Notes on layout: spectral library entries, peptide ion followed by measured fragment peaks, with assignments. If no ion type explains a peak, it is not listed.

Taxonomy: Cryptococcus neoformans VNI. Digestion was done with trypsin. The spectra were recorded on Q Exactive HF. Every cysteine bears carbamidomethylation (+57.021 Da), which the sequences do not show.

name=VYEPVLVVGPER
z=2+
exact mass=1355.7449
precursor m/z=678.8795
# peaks
965.573 -> I=118 = y9
769.457 -> I=112 = y7
656.371 -> I=198 = y6
588.301 -> I=57 = b5
557.303 -> I=409 = y5
547.813 -> I=44 = y10^2+
508.350 -> I=79 = internal-PVLVV
483.291 -> I=198 = y9^2+
458.235 -> I=429 = y4
409.279 -> I=97 = internal-PVLV
401.214 -> I=106 = y3
392.181 -> I=314 = b3
310.212 -> I=109 = internal-PVL
293.113 -> I=134 = internal-YE
263.139 -> I=1000 = b2
254.149 -> I=68 = internal-VGP
235.144 -> I=952 = a2
213.160 -> I=78 = internal-VL
197.128 -> I=208 = internal-PV
185.165 -> I=106 = internal-VL-28
175.119 -> I=127 = y1
169.133 -> I=133 = internal-PV-28
136.076 -> I=334 = immonium Y
102.055 -> I=98 = immonium E
86.097 -> I=663 = immonium L/I
84.045 -> I=76 = immonium E-18
72.081 -> I=399 = immonium V
70.066 -> I=192 = immonium P
ID confidence: 99%

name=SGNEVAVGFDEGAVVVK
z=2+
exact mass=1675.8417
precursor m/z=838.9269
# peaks
1020.536 -> I=146 = y10
816.444 -> I=165 = y8
696.330 -> I=98 = b8-18
657.320 -> I=337 = b7
640.292 -> I=345 = b7-17
572.377 -> I=100 = y6
558.251 -> I=686 = b6
541.225 -> I=367 = b6-17
540.240 -> I=181 = b6-18
487.213 -> I=849 = b5
470.186 -> I=460 = b5-17
469.201 -> I=163 = b5-18
459.219 -> I=298 = a5
444.316 -> I=206 = y4
400.183 -> I=103 = internal-GNEV
388.146 -> I=1000 = b4
371.119 -> I=234 = b4-17
370.134 -> I=193 = b4-18
360.151 -> I=235 = a4
345.249 -> I=250 = y3
343.161 -> I=244 = internal-NEV
259.103 -> I=258 = b3
246.181 -> I=427 = y2
244.092 -> I=220 = internal-NE
229.118 -> I=133 = internal-EV
228.133 -> I=167 = internal-AVG
216.097 -> I=91 = internal-NE-28
147.113 -> I=423 = y1
130.086 -> I=103 = y1-17
120.081 -> I=117 = immonium F
102.055 -> I=148 = immonium E
87.056 -> I=309 = immonium N
72.081 -> I=337 = immonium V
ID confidence: 99%